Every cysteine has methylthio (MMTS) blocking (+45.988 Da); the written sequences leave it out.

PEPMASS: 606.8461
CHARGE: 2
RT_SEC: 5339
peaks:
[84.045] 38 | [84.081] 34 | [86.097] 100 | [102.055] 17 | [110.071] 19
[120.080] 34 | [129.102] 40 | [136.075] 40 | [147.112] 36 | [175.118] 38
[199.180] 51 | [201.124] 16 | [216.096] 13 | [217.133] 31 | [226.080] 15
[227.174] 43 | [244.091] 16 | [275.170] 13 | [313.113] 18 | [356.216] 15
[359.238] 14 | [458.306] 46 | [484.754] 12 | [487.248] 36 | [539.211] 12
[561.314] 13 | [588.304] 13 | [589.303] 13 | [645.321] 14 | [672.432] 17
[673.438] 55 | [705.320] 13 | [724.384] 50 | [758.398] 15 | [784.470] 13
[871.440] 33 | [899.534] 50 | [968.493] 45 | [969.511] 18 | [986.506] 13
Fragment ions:
147.112 y1
275.170 y2
487.248 y4
645.321 y6
758.398 y7
986.506 y9
227.174 b2
356.216 b3
129.102 y1-H2O
968.493 y9-H2O
484.754 y9-H2O 2+
199.180 a2
84.045 imm E-H2O
84.081 imm K-NH3
86.097 imm L/I
102.055 imm E
Proposed sequence: ILEVLGTPDQK (prob. 0.99)
Modified residues: none
Theoretical neutral mass: 1211.6762 Da
Intensity explained: 46%
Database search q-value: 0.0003
Protein: Meiotic mRNA stability protein kinase SSN3 (SSN3, P39073)
Position in protein: 388-398
Species: Saccharomyces cerevisiae
Precursor neutral mass: 1211.678 Da

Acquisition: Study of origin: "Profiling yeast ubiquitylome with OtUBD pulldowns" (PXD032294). The sample analysed here came from Saccharomyces cerevisiae. Recorded for this sample: material: whole cell lysate, affinity pulldown eluate; medium: YPD; time: mid-exponential phase. Digested with trypsin. The measurements were made on Q Exactive.